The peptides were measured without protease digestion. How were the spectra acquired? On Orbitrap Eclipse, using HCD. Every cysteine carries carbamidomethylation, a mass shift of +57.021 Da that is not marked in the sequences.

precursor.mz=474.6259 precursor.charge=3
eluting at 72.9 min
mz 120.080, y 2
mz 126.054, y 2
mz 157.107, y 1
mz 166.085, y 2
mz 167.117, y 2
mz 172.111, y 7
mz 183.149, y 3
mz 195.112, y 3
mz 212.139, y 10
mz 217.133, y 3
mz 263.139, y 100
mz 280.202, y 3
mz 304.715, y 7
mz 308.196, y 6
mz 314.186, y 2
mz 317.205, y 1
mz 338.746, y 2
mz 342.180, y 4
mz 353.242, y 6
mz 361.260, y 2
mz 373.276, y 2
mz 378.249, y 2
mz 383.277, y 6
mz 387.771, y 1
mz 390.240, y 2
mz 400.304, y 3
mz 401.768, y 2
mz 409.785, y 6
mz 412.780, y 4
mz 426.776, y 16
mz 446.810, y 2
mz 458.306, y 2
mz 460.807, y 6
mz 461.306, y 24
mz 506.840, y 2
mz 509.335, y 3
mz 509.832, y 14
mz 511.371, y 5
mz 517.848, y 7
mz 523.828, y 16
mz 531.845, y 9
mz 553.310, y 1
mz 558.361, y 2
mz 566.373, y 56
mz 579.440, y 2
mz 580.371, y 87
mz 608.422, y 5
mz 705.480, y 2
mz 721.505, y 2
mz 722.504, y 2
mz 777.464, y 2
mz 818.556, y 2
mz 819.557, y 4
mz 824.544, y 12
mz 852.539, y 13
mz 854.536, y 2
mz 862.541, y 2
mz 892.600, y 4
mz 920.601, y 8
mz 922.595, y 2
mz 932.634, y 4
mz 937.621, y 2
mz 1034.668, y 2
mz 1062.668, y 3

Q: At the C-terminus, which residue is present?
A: Phenylalanine, F.

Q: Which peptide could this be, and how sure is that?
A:
1. RILKPPFPPIPF (confidence 0.99)

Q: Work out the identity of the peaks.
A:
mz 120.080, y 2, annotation F immonium
mz 126.054, y 2, annotation unknown
mz 157.107, y 1, annotation unknown
mz 166.085, y 2, annotation y1
mz 167.117, y 2, annotation internal PP-CO
mz 172.111, y 7, annotation unknown
mz 183.149, y 3, annotation unknown
mz 195.112, y 3, annotation internal PP
mz 212.139, y 10, annotation unknown
mz 217.133, y 3, annotation unknown
mz 263.139, y 100, annotation y2
mz 280.202, y 3, annotation unknown
mz 304.715, y 7, annotation b5++
mz 308.196, y 6, annotation internal PPI
mz 314.186, y 2, annotation unknown
mz 317.205, y 1, annotation unknown
mz 338.746, y 2, annotation unknown
mz 342.180, y 4, annotation internal PPF
mz 353.242, y 6, annotation b6++
mz 361.260, y 2, annotation unknown
mz 373.276, y 2, annotation unknown
mz 378.249, y 2, annotation unknown
mz 383.277, y 6, annotation b3
mz 387.771, y 1, annotation unknown
mz 390.240, y 2, annotation unknown
mz 400.304, y 3, annotation unknown
mz 401.768, y 2, annotation unknown
mz 409.785, y 6, annotation unknown
mz 412.780, y 4, annotation unknown
mz 426.776, y 16, annotation b7++
mz 446.810, y 2, annotation unknown
mz 458.306, y 2, annotation unknown
mz 460.807, y 6, annotation unknown
mz 461.306, y 24, annotation unknown
mz 506.840, y 2, annotation unknown
mz 509.335, y 3, annotation unknown
mz 509.832, y 14, annotation unknown
mz 511.371, y 5, annotation b4
mz 517.848, y 7, annotation unknown
mz 523.828, y 16, annotation b9++
mz 531.845, y 9, annotation unknown
mz 553.310, y 1, annotation unknown
mz 558.361, y 2, annotation unknown
mz 566.373, y 56, annotation unknown
mz 579.440, y 2, annotation unknown
mz 580.371, y 87, annotation b10++
mz 608.422, y 5, annotation b5
mz 705.480, y 2, annotation b6
mz 721.505, y 2, annotation unknown
mz 722.504, y 2, annotation unknown
mz 777.464, y 2, annotation unknown
mz 818.556, y 2, annotation unknown
mz 819.557, y 4, annotation unknown
mz 824.544, y 12, annotation a7
mz 852.539, y 13, annotation b7
mz 854.536, y 2, annotation unknown
mz 862.541, y 2, annotation unknown
mz 892.600, y 4, annotation unknown
mz 920.601, y 8, annotation unknown
mz 922.595, y 2, annotation unknown
mz 932.634, y 4, annotation unknown
mz 937.621, y 2, annotation unknown
mz 1034.668, y 2, annotation unknown
mz 1062.668, y 3, annotation unknown

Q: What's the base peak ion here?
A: The ion observed at m/z 263.139 is y2. It represents the last 2 residues (PF), charge 1+.